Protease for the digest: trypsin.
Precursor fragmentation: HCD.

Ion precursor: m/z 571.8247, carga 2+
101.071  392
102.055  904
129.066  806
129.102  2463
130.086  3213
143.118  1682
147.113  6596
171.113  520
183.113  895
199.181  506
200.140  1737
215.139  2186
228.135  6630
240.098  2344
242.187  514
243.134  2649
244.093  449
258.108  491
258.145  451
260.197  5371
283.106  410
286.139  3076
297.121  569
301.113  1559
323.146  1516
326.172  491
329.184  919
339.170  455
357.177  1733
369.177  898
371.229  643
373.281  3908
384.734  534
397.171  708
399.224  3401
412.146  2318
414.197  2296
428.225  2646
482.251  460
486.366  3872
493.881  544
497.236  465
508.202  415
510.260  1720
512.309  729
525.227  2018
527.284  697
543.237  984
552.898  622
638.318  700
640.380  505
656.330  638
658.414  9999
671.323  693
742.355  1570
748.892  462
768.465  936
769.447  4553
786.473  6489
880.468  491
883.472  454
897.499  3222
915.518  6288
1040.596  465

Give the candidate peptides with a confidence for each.
GGLEQGDIIIK (near certain)

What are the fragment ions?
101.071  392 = immonium Q
102.055  904 = immonium E
129.066  806 = ?
129.102  2463 = y1-H2O+
130.086  3213 = y1-NH3+
143.118  1682 = internal-GL-CO
147.113  6596 = y1+
171.113  520 = internal-GL
183.113  895 = ?
199.181  506 = ?
200.140  1737 = a3+
215.139  2186 = internal-LE-CO
228.135  6630 = b3+
240.098  2344 = internal-EQ-H2O
242.187  514 = y2-H2O+
243.134  2649 = internal-LE
244.093  449 = ?
258.108  491 = internal-EQ
258.145  451 = ?
260.197  5371 = y2+
283.106  410 = ?
286.139  3076 = internal-GDI
297.121  569 = ?
301.113  1559 = internal-QGD
323.146  1516 = ?
326.172  491 = ?
329.184  919 = a4+
339.170  455 = b4-H2O+
357.177  1733 = b4+
369.177  898 = ?
371.229  643 = ?
373.281  3908 = y3+
384.734  534 = y7-H2O++
397.171  708 = ?
399.224  3401 = internal-GDII
412.146  2318 = ?
414.197  2296 = internal-QGDI
428.225  2646 = ?
482.251  460 = ?
486.366  3872 = y4+
493.881  544 = ?
497.236  465 = ?
508.202  415 = ?
510.260  1720 = ?
512.309  729 = ?
525.227  2018 = b6-NH3+
527.284  697 = ?
543.237  984 = ?
552.898  622 = ?
638.318  700 = ?
640.380  505 = ?
656.330  638 = ?
658.414  9999 = y6+
671.323  693 = ?
742.355  1570 = ?
748.892  462 = ?
768.465  936 = y7-H2O+
769.447  4553 = y7-NH3+
786.473  6489 = y7+
880.468  491 = ?
883.472  454 = ?
897.499  3222 = y8-H2O+
915.518  6288 = y8+
1040.596  465 = ?

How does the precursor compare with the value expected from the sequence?
A theoretical m/z of 571.8244 puts the error at +0.5 ppm.